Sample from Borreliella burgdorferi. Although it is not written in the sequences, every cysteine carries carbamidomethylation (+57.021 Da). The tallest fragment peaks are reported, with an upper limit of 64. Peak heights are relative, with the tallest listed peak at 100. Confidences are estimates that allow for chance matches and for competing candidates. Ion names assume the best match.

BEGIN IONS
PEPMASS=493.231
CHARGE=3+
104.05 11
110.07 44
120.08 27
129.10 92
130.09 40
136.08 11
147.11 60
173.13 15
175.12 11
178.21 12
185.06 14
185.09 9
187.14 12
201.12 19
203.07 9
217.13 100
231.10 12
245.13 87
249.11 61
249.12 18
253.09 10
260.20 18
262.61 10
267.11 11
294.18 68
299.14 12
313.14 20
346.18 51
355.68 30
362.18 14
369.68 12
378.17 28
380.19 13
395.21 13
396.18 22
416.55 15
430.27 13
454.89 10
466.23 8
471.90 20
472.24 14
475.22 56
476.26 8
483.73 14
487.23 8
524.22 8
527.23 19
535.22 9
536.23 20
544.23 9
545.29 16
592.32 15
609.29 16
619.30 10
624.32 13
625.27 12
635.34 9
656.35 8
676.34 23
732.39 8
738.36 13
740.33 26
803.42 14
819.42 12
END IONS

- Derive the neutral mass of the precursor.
  By the relation M = (m/z − 1.00728) × 3, M is 1476.671 Da.

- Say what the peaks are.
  [(104.05, "immonium M"), (110.07, "immonium H"), (129.10, "y1-18"), (130.09, "y1-17"), (147.11, "y1"), (203.07, "a2"), (260.20, "y2"), (262.61, "b4^2"), (313.14, "b5^2"), (346.18, "int(TIM)"), (369.68, "b6^2"), (395.21, "int(HRT)"), (416.55, "y10^3"), (430.27, "y4-64"), (454.89, "y11^3"), (471.90, "precursor-64^3"), (472.24, "precursor-64^3 M+1"), (487.23, "precursor-18^3"), (524.22, "b4"), (527.23, "b9-18^2"), (536.23, "b9^2"), (545.29, "y5-64"), (592.32, "y10-64^2"), (609.29, "y5"), (624.32, "y10^2"), (625.27, "b5"), (676.34, "y6-64"), (738.36, "b6"), (740.33, "y6")]

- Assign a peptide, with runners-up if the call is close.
  DDHRTIMDSM[+15.9949]IK
Confidence: highly likely
Other candidates: nothing close